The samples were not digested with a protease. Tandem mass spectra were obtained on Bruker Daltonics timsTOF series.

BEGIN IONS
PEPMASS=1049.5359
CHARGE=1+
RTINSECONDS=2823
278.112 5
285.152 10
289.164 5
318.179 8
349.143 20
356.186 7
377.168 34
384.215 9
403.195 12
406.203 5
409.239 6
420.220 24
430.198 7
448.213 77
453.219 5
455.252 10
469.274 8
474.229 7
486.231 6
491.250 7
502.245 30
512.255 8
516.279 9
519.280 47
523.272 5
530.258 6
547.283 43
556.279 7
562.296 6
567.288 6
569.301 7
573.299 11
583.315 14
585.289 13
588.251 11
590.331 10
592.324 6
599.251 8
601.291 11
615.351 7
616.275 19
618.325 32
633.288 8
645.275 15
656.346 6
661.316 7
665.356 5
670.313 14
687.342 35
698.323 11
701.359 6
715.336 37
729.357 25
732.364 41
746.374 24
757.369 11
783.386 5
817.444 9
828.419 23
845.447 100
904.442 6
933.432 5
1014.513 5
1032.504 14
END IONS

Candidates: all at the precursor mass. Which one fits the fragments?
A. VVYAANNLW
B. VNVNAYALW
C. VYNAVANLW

Candidate C. Match counts for b and y ions: 4 for A, 4 for B and 6 for C.

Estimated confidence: 99%
Peak identities:
| m/z | ion |
|---|---|
| 278.11 | internal-YN |
| 285.15 | internal-NAV |
| 318.18 | y2 |
| 349.14 | internal-YNA |
| 356.19 | internal-NAVA |
| 420.22 | a4 |
| 448.21 | b4 |
| 486.23 | y4-NH3 |
| 530.26 | b5-NH3 |
| 547.28 | b5 |
| 590.33 | a6 |
| 601.29 | b6-NH3 |
| 618.33 | b6 |
| 715.34 | b7-NH3 |
| 732.36 | b7 |
| 817.44 | a8 |
| 828.42 | b8-NH3 |
| 845.45 | b8 |
| 933.43 | y8-NH3 |
| 1032.50 | precursor-NH3 |